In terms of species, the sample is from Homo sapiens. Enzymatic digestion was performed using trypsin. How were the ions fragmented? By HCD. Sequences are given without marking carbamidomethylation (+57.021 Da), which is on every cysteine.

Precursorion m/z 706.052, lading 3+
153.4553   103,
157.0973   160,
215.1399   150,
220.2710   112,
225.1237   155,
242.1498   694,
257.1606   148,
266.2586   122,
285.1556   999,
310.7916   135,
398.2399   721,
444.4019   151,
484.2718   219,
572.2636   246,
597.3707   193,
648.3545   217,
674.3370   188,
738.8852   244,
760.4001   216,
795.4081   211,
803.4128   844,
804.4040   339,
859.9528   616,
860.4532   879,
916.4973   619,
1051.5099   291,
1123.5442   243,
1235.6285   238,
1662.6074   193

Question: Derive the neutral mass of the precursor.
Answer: It is 2115.134 Da, since (m/z − 1.00728) × 3 gives that value.

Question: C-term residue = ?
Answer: Lysine (K).

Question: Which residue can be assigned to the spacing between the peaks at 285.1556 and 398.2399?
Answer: A difference of 113.0843 is observed; it matches leucine or isoleucine (L/I), residue mass 113.0841.

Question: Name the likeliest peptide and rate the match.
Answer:
1. [Carbamyl]-IQLLELQLATQHICHQK (confidence 99%)

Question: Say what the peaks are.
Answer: 572.2636 (y_4), 1051.5099 (y_8), 1235.6285 (y_10 +LA), 738.8852 (y_12 2+ +LQ), 803.4128 (y_13 2+ +E), 859.9528 (y_14 2+ +L), 916.4973 (y_15 2+ +L), 157.0973 (b_1 +[Carbamyl]-I), 285.1556 (b_2 +Q), 398.2399 (b_3 +L), 257.1606 (a_2), 242.1498 (internal-QL), 860.4532 (y_14 2+ isotope)

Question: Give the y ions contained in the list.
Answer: y4, y8, y10, y12, y13, y14 and y15.

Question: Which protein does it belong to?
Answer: Serine-rich coiled-coil domain-containing protein 2 (CCSER2, Q9H7U1), residues 738 to 754.

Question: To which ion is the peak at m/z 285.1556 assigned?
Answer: Ion: b_2. m/z: 285.1556. Corresponds to the first 2 residues (IQ), charge 1+.

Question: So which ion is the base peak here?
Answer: The m/z 285.1556 peak is b_2, meaning the first 2 residues (IQ), charge 1+.